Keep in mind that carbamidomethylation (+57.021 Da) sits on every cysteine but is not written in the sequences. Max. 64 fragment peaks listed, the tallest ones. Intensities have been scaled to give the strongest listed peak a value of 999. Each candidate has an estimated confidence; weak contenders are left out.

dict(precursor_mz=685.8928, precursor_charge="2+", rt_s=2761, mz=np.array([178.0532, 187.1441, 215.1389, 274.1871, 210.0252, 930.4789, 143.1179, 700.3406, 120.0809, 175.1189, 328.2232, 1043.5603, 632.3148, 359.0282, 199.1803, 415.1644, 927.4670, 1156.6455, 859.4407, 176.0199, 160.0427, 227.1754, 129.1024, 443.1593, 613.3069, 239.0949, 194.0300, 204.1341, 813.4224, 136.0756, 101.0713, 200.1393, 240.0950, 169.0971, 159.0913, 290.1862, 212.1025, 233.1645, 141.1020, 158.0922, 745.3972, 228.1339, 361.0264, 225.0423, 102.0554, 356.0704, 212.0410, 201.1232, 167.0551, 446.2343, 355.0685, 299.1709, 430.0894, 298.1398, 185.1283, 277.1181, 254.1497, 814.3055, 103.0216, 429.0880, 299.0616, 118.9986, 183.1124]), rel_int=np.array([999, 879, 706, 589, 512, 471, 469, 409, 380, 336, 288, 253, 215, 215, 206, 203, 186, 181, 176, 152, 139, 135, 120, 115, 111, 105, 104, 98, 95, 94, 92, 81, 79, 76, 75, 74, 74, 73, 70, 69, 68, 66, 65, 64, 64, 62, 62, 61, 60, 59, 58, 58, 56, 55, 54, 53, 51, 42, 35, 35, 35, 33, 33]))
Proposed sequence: TILIANIWGDVR (almost certain)
Molecular formula: C63H103N17O17
Calculated mass: 1369.7718 Da
Error: -0.5 ppm
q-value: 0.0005
Precursor neutral mass: 1369.771 Da
Peak labels:
187.1441: a2
215.1389: b2
274.1871: y2
930.4789: y8
175.1189: y1
328.2232: b3
1043.5603: y9
632.3148: y5
1156.6455: y10
859.4407: y7
159.0913: W immonium
158.0922: y1-17
745.3972: y6
446.2343: y4
299.1709: internal IAN

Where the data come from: Species: Macrostomum lignano. Experimental condition: strain: DV1; material: adhesive footprints. Protein cleavage by trypsin. MS instrument: Q Exactive | fragmentation: HCD.